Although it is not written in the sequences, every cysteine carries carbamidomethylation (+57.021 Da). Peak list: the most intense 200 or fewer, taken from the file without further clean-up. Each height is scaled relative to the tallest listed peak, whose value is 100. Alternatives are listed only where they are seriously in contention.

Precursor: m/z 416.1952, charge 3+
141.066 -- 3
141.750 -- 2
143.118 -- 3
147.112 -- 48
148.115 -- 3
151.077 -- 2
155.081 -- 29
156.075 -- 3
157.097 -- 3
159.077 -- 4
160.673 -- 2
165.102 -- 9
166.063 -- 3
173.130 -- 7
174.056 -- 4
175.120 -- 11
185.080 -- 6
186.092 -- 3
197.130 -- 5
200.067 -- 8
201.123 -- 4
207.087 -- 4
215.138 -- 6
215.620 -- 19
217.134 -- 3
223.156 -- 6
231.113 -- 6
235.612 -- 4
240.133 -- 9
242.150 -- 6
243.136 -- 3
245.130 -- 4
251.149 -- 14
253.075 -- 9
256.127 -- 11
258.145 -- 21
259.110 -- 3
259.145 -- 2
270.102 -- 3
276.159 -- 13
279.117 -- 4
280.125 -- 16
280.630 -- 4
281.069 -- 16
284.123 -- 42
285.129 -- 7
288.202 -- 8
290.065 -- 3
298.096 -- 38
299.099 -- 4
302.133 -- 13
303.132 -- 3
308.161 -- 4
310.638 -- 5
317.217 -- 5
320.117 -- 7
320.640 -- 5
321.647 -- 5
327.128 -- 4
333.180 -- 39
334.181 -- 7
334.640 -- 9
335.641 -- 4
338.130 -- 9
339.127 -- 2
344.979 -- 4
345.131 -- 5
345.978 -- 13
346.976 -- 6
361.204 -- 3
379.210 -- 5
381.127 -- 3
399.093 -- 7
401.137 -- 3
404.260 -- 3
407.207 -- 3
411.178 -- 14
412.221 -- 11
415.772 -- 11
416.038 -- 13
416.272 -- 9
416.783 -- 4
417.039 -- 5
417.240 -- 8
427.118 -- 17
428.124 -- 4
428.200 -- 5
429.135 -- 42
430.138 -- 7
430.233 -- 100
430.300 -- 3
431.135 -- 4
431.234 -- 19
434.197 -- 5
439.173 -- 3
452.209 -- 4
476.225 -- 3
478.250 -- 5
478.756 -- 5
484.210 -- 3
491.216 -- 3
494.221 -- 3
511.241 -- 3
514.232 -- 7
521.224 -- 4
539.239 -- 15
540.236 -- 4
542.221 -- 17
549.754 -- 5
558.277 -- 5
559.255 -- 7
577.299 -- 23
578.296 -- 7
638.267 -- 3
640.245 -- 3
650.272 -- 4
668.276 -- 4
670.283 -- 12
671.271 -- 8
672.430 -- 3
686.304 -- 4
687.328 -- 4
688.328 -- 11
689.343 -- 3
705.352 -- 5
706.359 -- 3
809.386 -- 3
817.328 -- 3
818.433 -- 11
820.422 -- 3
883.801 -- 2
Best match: MCHLQFPGEK 99%
Theoretical neutral mass: 1245.5634 Da; Matched intensity: 56%; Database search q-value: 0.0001; Protein: Prostate and testis expressed protein 1 (PATE1, Q8WXA2); Location: 50-59; Observed mass: 1245.564 Da
Marked peaks:
mz,ion
430.23,y4+
147.11,y1+
429.14,b3+
284.12,internal PGE
333.18,y3+
298.10,internal CH
155.08,internal PG
577.30,y5+
258.15,y2-H2O+
215.62,y4++
431.23,y4+ 13C
542.22,b4+
539.24,internal CHLQ
411.18,internal CHL
251.15,internal HL
276.16,y2+
670.28,b5+
412.22,y4-H2O+
688.33,y6-NH3+
818.43,y7+
334.18,y3+ 13C
430.14,b3+ 13C
285.13,internal PGE 13C
223.16,internal HL-CO
242.15,internal LQ
379.21,internal HLQ
558.28,y9++
478.25,y8++
549.75,y9-NH3++
705.35,y6+
478.76,y8++ 13C
327.13,b5-NH3++
299.10,internal CH 13C
245.13,internal FP
270.10,internal CH-CO
401.14,a3+
217.13,internal FP-CO
706.36,y6+ 13C
148.12,y1+ 13C
259.15,y2-H2O+ 13C

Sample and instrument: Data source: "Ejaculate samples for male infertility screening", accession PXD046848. The material is from Homo sapiens. The sample: material: seminal plasma; clinical group: healthy normozoospermic fertile. The digestion used trypsin. MS/MS acquired on Q Exactive HF.